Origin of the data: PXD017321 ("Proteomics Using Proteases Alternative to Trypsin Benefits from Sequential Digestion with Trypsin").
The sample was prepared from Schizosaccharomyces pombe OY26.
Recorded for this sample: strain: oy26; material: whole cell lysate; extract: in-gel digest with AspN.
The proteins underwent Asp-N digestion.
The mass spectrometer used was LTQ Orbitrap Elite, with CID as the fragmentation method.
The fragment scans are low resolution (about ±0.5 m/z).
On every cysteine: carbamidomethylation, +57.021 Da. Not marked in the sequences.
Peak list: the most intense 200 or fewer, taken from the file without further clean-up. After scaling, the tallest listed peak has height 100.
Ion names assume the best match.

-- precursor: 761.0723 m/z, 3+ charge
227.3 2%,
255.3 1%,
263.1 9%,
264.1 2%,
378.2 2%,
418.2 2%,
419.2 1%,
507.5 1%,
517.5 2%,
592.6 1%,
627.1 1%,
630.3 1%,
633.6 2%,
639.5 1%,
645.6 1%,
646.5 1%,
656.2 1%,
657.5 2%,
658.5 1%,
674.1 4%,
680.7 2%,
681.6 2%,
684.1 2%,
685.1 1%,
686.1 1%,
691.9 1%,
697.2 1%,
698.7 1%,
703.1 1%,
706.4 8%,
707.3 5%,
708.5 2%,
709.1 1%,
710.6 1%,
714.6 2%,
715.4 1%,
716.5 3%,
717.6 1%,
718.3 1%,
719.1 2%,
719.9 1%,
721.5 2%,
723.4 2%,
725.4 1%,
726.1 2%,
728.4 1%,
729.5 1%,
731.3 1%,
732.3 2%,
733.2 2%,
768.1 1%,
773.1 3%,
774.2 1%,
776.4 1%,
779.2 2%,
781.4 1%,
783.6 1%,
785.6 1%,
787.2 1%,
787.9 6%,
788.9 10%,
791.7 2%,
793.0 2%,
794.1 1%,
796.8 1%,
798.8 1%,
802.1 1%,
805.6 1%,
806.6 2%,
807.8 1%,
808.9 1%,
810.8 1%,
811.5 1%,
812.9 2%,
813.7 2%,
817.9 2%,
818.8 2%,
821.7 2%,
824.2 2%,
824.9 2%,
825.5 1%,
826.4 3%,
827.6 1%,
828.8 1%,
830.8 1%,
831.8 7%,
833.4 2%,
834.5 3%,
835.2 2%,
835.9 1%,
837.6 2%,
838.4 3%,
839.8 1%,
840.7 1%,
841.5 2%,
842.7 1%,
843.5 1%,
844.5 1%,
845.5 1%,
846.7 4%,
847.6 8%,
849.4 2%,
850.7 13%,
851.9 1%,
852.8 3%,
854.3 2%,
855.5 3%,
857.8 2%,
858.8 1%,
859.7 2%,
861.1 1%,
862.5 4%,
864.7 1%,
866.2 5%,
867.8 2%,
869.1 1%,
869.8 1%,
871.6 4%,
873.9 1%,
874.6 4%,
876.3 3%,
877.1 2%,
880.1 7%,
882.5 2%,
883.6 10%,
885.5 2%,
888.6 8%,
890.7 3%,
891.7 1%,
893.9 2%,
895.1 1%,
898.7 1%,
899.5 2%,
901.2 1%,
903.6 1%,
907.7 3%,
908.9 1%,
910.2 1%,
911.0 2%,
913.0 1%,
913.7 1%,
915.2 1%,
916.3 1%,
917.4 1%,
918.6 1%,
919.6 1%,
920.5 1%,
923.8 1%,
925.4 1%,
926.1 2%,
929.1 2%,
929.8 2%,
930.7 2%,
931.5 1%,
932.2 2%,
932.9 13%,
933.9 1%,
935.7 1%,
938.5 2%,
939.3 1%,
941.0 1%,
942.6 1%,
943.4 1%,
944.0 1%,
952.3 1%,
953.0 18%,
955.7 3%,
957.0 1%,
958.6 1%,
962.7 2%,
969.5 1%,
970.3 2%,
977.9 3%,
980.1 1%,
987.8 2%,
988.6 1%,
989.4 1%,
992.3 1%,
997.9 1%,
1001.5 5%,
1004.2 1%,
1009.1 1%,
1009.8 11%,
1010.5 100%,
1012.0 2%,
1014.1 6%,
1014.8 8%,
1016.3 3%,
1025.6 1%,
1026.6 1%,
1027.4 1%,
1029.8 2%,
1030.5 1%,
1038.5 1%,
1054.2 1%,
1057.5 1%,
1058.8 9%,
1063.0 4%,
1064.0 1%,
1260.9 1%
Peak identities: 263.1 (y2 +PF), 932.9 (y16²⁺), 1014.1 (y17²⁺ +Y), 418.2 (b3 +[Delta:H(2)C(2)]-DLY), 517.5 (b4 +V), 953.0 (b16²⁺), 1010.5 (b17²⁺ +D), 1058.8 (b18²⁺ +P)
Putative peptide: [Delta:H(2)C(2)]-DLYVELSKKYPIVSIEDPF
ID confidence: strong, 85%
Competing matches: other (very weak, 15%)
Modifications: an acetaldehyde adduct on the N-terminus; Theoretical neutral mass: 2280.1930 Da; Precursor mass error: +0.9 ppm; Bond coverage: 6 of 18; From protein: Enolase 1-1 (eno101, P40370); Residues: 280-298; Species: Schizosaccharomyces pombe; Observed mass: 2280.195 Da; Order not shown by the fragments: D1-L2, E5-E16